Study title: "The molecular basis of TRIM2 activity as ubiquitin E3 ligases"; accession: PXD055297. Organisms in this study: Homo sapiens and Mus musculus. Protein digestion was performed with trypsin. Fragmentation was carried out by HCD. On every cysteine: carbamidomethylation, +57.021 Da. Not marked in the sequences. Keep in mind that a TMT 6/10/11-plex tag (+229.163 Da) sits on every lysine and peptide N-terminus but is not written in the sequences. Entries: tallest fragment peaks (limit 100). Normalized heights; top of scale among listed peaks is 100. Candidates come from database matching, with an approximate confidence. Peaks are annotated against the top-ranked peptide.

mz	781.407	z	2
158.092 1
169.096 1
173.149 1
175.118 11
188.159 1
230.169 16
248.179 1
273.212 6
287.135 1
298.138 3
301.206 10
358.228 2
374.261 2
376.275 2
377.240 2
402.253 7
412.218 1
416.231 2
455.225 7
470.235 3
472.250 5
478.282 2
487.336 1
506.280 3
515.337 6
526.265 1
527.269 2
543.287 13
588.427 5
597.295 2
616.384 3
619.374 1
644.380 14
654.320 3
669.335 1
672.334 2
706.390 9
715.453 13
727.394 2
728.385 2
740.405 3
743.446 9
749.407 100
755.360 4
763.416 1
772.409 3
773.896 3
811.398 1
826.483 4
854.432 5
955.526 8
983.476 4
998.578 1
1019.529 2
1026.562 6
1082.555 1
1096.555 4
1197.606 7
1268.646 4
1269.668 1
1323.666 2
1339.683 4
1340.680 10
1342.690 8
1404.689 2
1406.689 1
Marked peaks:
m/z 175.12: y1+
m/z 472.25: y4+
m/z 543.29: y5+
m/z 672.33: y6+
m/z 301.21: b1+
m/z 402.25: b2+
m/z 515.34: b3+
m/z 644.38: b4+
m/z 743.45: b5+
m/z 1019.53: b7+
m/z 158.09: y1-NH3+
m/z 287.14: y2-NH3+
m/z 455.23: y4-NH3+
m/z 526.27: y5-NH3+
m/z 654.32: y6-H2O+
m/z 854.43: y8-CH4SO+
m/z 983.48: y9-CH4SO+
m/z 1096.56: y10-CH4SO+
m/z 1197.61: y11-CH4SO+
m/z 826.48: b6-CH4SO+
m/z 955.53: b7-CH4SO+
m/z 1026.56: b8-CH4SO+
m/z 273.21: a1+
m/z 374.26: a2+
m/z 616.38: a4+
m/z 715.45: a5+
m/z 749.41: precursor-CH4SO++
m/z 298.14: int(EAP)
m/z 230.17: whole tag
Proposed sequence: ATLEVM(ox)EAPAER (0.99)
Monoisotopic mass: 1560.8020 Da
Intensity explained: 74%
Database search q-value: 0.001
Measured neutral mass: 1560.799 Da
Order taken from the database: P9-E11